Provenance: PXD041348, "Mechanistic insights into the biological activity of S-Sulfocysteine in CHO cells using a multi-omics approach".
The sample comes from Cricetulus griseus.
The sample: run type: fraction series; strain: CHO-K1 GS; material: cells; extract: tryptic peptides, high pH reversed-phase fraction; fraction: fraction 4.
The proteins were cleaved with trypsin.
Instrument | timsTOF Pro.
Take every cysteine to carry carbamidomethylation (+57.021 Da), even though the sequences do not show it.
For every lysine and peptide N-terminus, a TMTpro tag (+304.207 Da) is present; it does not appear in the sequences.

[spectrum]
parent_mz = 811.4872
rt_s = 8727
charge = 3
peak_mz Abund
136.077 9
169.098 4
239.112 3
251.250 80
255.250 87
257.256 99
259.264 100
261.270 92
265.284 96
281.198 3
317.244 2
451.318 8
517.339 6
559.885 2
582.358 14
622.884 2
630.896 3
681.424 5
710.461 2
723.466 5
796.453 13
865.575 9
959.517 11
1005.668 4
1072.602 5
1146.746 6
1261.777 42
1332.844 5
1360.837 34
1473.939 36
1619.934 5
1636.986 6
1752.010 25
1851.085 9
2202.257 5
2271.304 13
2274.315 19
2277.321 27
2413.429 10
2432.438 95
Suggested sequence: KQPALDVLYDVMK
Conf.: 99%
Alternatives: none found
Modified residues: only the fixed ones | Monoisotopic mass: 2431.4330 Da | Precursor mass error: +2.8 ppm | Bonds covered: 10 of 12 | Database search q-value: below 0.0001 | Order not fixed by the main ion series: K1-Q2, P3-A4
Fragment ions:
Y immonium 136.077
y1 451.318
b4(2+) 517.339
y2 582.358
b6-NH3(2+) 622.884
y3 681.424
y4 796.453
b2 865.575
y5 959.517
y6 1072.602
b5 1146.746
b6 1261.777
a7 1332.844
b7 1360.837
b8 1473.939
b9 1636.986
b10 1752.010
b11 1851.085
parent 2432.438